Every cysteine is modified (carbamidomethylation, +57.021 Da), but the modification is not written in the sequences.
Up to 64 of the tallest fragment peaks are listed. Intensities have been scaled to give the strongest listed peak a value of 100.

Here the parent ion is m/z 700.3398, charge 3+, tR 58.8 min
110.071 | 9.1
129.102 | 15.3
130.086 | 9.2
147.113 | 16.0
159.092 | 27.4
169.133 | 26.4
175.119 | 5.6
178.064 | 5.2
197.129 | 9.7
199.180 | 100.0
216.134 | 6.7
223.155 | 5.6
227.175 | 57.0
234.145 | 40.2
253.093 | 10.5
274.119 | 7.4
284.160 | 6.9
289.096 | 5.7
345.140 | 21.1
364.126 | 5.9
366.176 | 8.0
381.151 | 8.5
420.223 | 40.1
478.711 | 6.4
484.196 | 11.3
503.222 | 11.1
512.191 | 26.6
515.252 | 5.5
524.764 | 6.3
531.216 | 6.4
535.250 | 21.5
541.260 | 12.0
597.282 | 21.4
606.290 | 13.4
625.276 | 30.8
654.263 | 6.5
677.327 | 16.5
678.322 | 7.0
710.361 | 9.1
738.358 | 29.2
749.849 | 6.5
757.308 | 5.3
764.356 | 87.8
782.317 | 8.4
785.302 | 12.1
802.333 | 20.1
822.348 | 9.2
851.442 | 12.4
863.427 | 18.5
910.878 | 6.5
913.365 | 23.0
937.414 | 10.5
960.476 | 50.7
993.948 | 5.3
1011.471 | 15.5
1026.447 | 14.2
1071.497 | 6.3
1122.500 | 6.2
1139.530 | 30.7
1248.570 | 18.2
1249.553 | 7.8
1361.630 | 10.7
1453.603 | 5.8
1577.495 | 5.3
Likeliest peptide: ILMQDHICQPVSAADWSK
P(correct): 99%
PTMs: only the fixed ones | Molecular formula: C91H143N25O28S2 | Theoretical neutral mass: 2097.9976 Da | Mass error: -0.0 ppm | Explained intensity: 73%
Interpreted peaks: {"147.11": "y1", "234.15": "y2", "420.22": "y3", "535.25": "y4", "606.29": "y5", "677.33": "y6", "764.36": "y7", "863.43": "y8", "960.48": "y9", "1248.57": "y11", "227.18": "b2", "738.36": "b6", "851.44": "b7", "1011.47": "b8", "1139.53": "b9", "129.10": "y1-H2O", "130.09": "y1-NH3", "216.13": "y2-H2O", "1122.50": "b9-NH3", "199.18": "a2", "710.36": "a6", "169.13": "PV-CO internal", "197.13": "PV internal", "253.09": "DH internal", "274.12": "IC internal", "284.16": "PVS internal", "289.10": "CQ internal", "345.14": "SAAD internal", "366.18": "DHI internal", "381.15": "QDH internal", "512.19": "MQDH internal", "541.26": "PVSAAD internal", "110.07": "immonium H", "159.09": "immonium W"}

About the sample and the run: Taxon: Homo sapiens. Sample conditions: clinical group: histologically normal; time: adult; material: testis; extract: basic reversed-phase peptide fractionation; method: basic reversed-phase fractionation, LTQ Orbitrap Elite; fraction: 20. For digestion, trypsin was used. Peptide fragmentation: HCD.